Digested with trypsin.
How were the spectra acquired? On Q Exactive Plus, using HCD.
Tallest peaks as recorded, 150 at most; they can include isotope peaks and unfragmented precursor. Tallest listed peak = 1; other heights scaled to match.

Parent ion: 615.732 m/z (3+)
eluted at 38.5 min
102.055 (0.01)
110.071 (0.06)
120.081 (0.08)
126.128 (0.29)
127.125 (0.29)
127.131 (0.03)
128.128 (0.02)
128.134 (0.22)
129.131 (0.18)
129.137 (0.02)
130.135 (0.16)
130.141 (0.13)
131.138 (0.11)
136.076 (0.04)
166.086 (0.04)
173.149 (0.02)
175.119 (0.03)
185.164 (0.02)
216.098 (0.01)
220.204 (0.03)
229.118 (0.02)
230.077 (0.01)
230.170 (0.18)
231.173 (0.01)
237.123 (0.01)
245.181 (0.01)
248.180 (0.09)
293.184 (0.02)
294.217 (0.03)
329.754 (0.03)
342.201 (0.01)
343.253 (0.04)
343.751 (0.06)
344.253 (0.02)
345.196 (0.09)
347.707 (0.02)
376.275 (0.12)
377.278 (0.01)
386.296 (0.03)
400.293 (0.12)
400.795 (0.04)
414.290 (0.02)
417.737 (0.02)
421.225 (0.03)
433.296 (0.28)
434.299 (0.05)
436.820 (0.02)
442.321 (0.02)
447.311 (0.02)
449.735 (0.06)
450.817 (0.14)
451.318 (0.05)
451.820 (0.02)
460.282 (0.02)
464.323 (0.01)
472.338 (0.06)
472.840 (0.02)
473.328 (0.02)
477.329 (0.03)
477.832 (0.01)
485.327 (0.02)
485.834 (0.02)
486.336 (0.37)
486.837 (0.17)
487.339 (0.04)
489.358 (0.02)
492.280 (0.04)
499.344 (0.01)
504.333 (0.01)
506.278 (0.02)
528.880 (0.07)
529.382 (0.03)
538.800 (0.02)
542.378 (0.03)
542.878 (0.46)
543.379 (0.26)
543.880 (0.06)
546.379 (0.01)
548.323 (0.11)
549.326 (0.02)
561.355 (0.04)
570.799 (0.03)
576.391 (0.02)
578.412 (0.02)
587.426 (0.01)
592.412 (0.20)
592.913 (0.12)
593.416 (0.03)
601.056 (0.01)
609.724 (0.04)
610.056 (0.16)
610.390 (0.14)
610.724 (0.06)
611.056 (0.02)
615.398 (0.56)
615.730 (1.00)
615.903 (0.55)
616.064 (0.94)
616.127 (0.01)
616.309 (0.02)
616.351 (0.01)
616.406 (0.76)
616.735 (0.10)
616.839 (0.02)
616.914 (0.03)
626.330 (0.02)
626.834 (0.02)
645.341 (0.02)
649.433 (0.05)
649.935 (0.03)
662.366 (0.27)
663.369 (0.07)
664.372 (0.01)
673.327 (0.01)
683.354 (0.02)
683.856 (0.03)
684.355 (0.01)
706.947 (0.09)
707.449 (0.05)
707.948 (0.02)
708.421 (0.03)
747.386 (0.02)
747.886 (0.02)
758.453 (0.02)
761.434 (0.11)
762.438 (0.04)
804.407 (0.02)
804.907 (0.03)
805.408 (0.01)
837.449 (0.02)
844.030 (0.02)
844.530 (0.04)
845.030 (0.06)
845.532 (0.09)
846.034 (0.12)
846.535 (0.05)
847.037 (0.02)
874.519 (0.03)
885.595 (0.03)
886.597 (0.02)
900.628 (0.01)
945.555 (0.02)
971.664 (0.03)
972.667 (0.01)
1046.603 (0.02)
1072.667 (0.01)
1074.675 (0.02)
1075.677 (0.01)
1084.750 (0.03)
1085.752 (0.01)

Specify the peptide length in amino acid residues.
11 residues.

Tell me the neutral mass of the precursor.
M = (m/z − 1.00728) × 3 = 1844.174 Da.

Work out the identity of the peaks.
615.730	precursor+++
616.064	precursor+++ iso1
542.878	b6++
486.336	b5++
127.125	tag reporter
126.128	tag reporter
433.296	y2+
662.366	y4+
543.379	b6++ iso1
128.134	tag reporter
592.412	b7++
129.131	tag reporter
230.170	cleaved tag
486.837	b5++ iso1
610.056	precursor-NH3+++
130.135	tag reporter
450.817	b4++
610.390	precursor-NH3+++ iso1
130.141	tag reporter
376.275	y1+
400.293	b3++
592.913	b7++ iso1
131.138	tag reporter
548.323	y3+
761.434	y5+
706.947	b9++
663.369	y4+ iso1
543.880	b6++ iso2
610.724	precursor-NH3+++ iso2
343.751	b2++
707.449	b9++ iso1
451.318	b4++ iso1
434.299	y2+ iso1
649.433	b8++
762.438	y5+ iso1
609.724	precursor-H2O+++
487.339	b5++ iso2
400.795	b3++ iso1
971.664	b5+
1084.750	b6+
649.935	b8++ iso1
874.519	y6+
294.217	b1++
593.416	b7++ iso2
127.131	tag reporter
477.329	b5-H2O++
707.948	b9++ iso2
945.555	y7+
645.341	y4-NH3+
344.253	b2++ iso1
549.326	y3+ iso1
128.128	tag reporter
611.056	precursor-NH3+++ iso3
1046.603	y8+
451.820	b4++ iso2
129.137	tag reporter
230.077	int ND
377.278	y1+ iso1
664.372	y4+ iso2
587.426	b1+
972.667	b5+ iso1
900.628	b4+
231.173	cleaved tag iso1
477.832	b5-H2O++ iso1
1085.752	b6+ iso1

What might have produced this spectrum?
1. [TMT6plex]-K[TMT6plex]VLTALVNDGK[TMT6plex]: high

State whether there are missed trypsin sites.
1 found, after K1.

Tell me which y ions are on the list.
y1, y2, y3, y4, y5, y6, y7 and y8.

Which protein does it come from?
Dissimilatory sulfite reductase-asociated protein DsvD (DQK91_03405, A0A6P1ZJF5), residues 40 to 50.

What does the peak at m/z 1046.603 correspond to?
m/z 1046.603 is y8+: the last 8 residues (TALVNDGK), charge 1+.